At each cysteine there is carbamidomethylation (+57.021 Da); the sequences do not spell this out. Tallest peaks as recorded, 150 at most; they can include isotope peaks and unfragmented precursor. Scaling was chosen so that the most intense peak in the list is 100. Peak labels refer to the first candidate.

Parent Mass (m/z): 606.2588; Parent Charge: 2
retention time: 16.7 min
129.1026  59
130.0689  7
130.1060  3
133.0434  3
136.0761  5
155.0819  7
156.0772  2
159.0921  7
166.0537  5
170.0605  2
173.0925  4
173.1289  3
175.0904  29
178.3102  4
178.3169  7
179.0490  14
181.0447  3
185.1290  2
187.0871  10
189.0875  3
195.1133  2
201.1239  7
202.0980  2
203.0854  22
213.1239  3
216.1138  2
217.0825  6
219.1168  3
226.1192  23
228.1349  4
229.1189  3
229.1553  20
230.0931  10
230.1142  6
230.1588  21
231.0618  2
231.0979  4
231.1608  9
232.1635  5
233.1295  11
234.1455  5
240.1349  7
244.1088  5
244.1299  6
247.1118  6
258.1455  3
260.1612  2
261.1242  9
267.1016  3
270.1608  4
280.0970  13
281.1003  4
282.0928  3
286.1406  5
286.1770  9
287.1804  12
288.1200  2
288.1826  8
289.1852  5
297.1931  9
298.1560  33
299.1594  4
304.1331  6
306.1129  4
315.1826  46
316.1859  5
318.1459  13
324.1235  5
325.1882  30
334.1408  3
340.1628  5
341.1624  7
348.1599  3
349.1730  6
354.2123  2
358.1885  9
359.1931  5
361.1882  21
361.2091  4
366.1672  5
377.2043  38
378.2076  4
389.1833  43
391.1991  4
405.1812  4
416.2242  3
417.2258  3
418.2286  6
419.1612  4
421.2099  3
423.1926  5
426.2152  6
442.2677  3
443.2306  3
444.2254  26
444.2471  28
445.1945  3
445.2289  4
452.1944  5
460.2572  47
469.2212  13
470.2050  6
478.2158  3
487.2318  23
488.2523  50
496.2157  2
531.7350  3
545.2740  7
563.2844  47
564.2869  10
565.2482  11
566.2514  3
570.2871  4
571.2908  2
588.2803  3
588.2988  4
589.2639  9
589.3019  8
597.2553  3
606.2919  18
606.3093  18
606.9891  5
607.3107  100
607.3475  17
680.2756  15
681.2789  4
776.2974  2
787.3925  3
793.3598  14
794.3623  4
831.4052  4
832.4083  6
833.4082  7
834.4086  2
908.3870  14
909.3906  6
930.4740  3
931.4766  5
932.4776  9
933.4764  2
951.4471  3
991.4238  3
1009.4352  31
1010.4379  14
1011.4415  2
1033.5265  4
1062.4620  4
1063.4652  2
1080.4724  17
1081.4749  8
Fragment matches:
234.15 → y_2 +KS
349.17 → y_3 +D
478.22 → y_4 +E
565.25 → y_5 +S
680.28 → y_6 +D
793.36 → y_7 +L
908.39 → y_8 +D
1009.44 → y_9 +T
1080.47 → y_10 +A
203.09 → b_2 +MA
304.13 → b_3 +T
419.16 → b_4 +D
991.42 → y_9-H2O
496.22 → y_9-H2O^2
1062.46 → y_10-H2O
531.74 → y_10-H2O^2
175.09 → a_2
597.26 → parent-H2O^2
566.25 → y_5 isotope
681.28 → y_6 isotope
794.36 → y_7 isotope
909.39 → y_8 isotope
1010.44 → y_9 isotope
1011.44 → y_9 2nd isotope
1063.47 → y_10-H2O isotope
1081.47 → y_10 isotope
Interpretation: MATDLDSEDKS, 0.99
Modifications: none | Formula: C47H78N12O23S | Calculated monoisotopic mass: 1210.5023 Da | Error: +0.6 ppm | Intensity explained: 16% | Cleavages seen: 9 of 10 | Source protein: FRAS1-related extracellular matrix protein 2 (FREM2, Q5SZK8) | Protein positions: 1328-1338 | Peptide ends: one end was not made by the enzyme

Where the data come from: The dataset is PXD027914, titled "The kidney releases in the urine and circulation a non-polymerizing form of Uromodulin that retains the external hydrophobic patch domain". Organism(s): Homo sapiens. Sample details: method: Orbitrap Fusion Lumos, chymotrypsin digest, EThcD. Cleaved with chymotrypsin. The peptide ions were fragmented by HCD.